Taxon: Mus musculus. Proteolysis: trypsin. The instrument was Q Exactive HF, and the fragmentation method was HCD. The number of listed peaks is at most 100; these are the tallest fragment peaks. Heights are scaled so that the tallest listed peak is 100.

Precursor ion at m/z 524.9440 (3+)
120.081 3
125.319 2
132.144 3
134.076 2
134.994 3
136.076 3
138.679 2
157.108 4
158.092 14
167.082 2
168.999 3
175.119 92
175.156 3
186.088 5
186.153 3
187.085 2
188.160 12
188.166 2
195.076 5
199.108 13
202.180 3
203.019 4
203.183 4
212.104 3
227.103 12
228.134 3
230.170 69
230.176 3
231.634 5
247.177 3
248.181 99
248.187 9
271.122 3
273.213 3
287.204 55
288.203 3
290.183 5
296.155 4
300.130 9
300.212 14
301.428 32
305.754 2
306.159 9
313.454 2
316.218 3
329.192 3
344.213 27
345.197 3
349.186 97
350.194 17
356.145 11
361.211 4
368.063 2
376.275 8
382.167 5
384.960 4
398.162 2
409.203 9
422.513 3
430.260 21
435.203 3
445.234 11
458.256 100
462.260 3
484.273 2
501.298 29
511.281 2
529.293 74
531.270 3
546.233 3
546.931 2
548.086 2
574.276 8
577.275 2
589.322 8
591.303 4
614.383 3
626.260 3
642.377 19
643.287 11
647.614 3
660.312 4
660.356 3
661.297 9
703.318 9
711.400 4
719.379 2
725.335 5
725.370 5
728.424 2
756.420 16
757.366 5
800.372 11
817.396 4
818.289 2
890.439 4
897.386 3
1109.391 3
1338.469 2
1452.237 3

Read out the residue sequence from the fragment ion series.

Precursor m/z = 524.9440, charge = 3+, neutral mass = 1571.810 Da.

y series from the C-terminal end, starting value H2O + H+ (19.018):
y1 175.119: +156.101 = R
y3 462.260: +287.141 = a gap that may be M + R, or T + W (this step gives no order)
y4 591.303: +129.043 = E
y6 817.396: +226.093 = a gap that may be E + P (this step gives no order)
Intact peptide (MH+) less the final y ion: 755.42 = unidentified residues

b ladder (N-terminus first), start = proton (1.007):
b1 344.213: +343.206 = N with the terminal +229.16
b2 458.256: +114.043 = N
b3 529.293: +71.037 = A
b4 642.377: +113.084 = L/I
b5 756.420: +114.043 = N

Combined: [+229.1629]-NNALN(226.093 Da)E(287.141 Da)R. These steps give only the mass of each gap. Any L could be I.

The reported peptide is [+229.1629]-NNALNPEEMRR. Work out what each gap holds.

PE weighs 226.095, for the gap of 226.093.
MR weighs 287.142, for the gap of 287.141.
Its calculated mass is 1571.804 Da, and the precursor gives 1571.810.

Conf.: 99%
Fragment assignments: 157.108 y1-H2O, 158.092 y1-NH3, 175.119 y1, 186.088 internal-NA, 199.108 internal-PE-CO, 212.104 internal-NP, 227.103 internal-PE, 228.134 internal-LN, 230.170 intact tag, 231.634 y3^2+, 296.155 y4^2+, 316.218 a1, 344.213 b1, 356.145 internal-PEE, 409.203 y6^2+, 430.260 a2, 445.234 y3-NH3, 458.256 b2, 462.260 y3, 501.298 a3, 511.281 b3-H2O, 529.293 b3, 546.233 internal-EEMR, 574.276 y4-NH3, 591.303 y4, 614.383 a4, 642.377 b4, 643.287 internal-PEEMR, 703.318 y5-NH3, 728.424 a5, 756.420 b5, 800.372 y6-NH3, 817.396 y6